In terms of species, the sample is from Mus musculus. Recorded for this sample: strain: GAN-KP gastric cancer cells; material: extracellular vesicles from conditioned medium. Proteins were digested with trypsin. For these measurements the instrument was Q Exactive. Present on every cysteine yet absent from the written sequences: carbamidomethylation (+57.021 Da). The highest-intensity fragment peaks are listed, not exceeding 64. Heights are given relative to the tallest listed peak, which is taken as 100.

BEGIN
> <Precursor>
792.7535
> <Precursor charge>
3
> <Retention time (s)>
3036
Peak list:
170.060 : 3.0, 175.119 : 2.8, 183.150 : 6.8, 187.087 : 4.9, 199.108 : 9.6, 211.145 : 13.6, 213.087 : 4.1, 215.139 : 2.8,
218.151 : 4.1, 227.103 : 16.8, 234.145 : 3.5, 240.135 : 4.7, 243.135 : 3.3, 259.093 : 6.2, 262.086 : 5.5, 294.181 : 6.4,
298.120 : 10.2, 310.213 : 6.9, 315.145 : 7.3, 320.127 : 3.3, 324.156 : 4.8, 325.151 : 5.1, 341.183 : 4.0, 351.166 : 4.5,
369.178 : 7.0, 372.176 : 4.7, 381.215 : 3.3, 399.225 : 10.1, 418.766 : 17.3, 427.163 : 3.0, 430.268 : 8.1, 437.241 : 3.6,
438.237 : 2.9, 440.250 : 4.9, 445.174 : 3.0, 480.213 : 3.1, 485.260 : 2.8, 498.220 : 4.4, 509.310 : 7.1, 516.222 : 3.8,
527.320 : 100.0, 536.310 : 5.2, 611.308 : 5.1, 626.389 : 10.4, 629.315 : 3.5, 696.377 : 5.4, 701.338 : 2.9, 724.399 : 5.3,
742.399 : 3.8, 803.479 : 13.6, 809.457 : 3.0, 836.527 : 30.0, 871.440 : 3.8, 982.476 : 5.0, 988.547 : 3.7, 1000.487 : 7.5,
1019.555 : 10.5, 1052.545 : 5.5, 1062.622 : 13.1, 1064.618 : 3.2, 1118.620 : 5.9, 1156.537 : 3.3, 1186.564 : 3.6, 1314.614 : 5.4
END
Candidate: EKEELIEEWQPEPLVPPVSK 0.99
Mods: none; Molecular formula: C109H170N24O35; Source protein: Serine palmitoyltransferase 1 (Sptlc1, O35704); Measured neutral mass: 2375.239 Da
Peak annotations: 234.145 y2 | 430.268 y4 | 527.320 y5 | 626.389 y6 | 836.527 y8 | 418.766 y8(2+) | 1062.622 y10 | 629.315 b5 | 742.399 b6 | 871.440 b7 | 1000.487 b8 | 1186.564 b9 | 1314.614 b10 | 509.310 y5-H2O | 240.135 b2-H2O | 369.178 b3-H2O | 498.220 b4-H2O | 611.308 b5-H2O | 982.476 b8-H2O | 183.150 PL-CO internal | 199.108 PE-CO internal | 211.145 PL internal | 215.139 EL-CO internal | 227.103 PE internal | 243.135 EL internal | 259.093 EE internal | 294.181 VPP internal | 310.213 PLV internal | 315.145 WQ internal | 324.156 PEP internal | 372.176 EEL internal | 381.215 PPVS internal | 427.163 EEW-H2O internal | 437.241 PEPL internal | 445.174 EEW internal | 485.260 EELI internal | 536.310 PEPLV internal